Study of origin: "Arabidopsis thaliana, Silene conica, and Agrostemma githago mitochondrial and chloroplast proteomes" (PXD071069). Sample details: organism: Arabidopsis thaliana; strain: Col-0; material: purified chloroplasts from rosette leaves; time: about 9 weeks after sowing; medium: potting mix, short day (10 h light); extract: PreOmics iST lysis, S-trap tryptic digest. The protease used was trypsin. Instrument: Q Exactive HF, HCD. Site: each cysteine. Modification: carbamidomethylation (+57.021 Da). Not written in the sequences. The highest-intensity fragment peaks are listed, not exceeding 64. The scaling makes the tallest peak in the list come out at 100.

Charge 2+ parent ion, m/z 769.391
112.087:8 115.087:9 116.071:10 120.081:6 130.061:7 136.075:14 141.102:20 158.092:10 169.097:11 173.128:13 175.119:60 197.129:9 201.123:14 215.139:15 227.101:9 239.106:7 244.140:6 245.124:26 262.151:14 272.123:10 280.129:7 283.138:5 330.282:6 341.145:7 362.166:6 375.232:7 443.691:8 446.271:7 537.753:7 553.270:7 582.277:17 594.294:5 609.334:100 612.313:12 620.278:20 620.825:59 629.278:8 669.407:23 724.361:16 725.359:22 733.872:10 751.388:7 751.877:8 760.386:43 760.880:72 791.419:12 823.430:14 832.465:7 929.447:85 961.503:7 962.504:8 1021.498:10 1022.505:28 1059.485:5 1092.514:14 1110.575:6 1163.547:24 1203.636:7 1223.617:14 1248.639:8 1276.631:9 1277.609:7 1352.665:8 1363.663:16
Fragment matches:
175.119 → y1
262.151 → y2
375.232 → y3
446.271 → y4
609.334 → y5
724.361 → y6
823.430 → y7
620.825 → y10++
733.872 → y12++
169.097 → b2
929.447 → b8
1092.514 → b9
1163.547 → b10
582.277 → b10++
1276.631 → b11
1363.663 → b12
158.092 → y1-NH3
244.140 → y2-H2O
245.124 → y2-NH3
962.504 → y8-NH3
1223.617 → y10-NH3
612.313 → y10-NH3++
1352.665 → y11-NH3
725.359 → y12-NH3++
280.129 → b3-H2O
537.753 → b9-H2O++
141.102 → a2
1248.639 → a11
760.386 → precursor-H2O++
760.880 → precursor-NH3++
173.128 → int IS-CO
201.123 → int IS
227.101 → int PE
341.145 → int PEN
112.087 → Imm-R-NH3
120.081 → Imm-F
136.075 → Imm-Y
Interpretation: APENFRVDYAISR [confident]
Intensity explained: 75%
Bond coverage: 10 of 12